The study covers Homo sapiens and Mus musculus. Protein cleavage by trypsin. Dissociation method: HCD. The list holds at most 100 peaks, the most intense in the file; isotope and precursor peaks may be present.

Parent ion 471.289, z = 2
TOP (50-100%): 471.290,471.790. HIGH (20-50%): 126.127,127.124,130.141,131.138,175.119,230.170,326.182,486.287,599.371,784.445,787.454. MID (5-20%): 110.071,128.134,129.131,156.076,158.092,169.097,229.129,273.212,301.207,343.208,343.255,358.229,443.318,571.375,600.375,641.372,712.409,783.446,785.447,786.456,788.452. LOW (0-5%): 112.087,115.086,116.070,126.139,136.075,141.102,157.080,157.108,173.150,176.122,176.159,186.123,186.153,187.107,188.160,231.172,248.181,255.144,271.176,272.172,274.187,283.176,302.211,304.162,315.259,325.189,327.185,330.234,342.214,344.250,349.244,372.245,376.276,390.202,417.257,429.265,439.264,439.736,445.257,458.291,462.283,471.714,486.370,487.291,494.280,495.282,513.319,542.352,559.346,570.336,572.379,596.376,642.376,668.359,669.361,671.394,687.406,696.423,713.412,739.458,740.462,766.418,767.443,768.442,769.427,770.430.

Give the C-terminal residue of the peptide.
Arginine, R.

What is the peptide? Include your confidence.
(tmt)-AQGIPAR, 95%

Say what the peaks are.
imm R-NH3 = 112.087, tag reporter = 126.127, tag reporter = 127.124, tag reporter = 128.134, tag reporter = 129.131, tag reporter = 130.141, tag reporter = 131.138, y1-H2O = 157.108, y1-NH3 = 158.092, y1 = 175.119, y1 13C = 176.122, y2-NH3 = 229.129, cleaved tag = 230.170, cleaved tag 13C = 231.172, a1 = 273.212, b1 = 301.207, b1 13C = 302.211, y3-NH3 = 326.182, y3-NH3 13C = 327.185, y3 = 343.208, b2 = 429.265, y4-NH3 = 439.264, a3 = 458.291, parent-H2O 2+ = 462.283, parent 2+ = 471.290, parent 2+ 13C = 471.790, b3 = 486.287, b3 13C = 487.291, y5 = 513.319, a4 = 571.375, a4 13C = 572.379, b4 = 599.371, b4 13C = 600.375, y6 = 641.372, y6 13C = 642.376, b5 = 696.423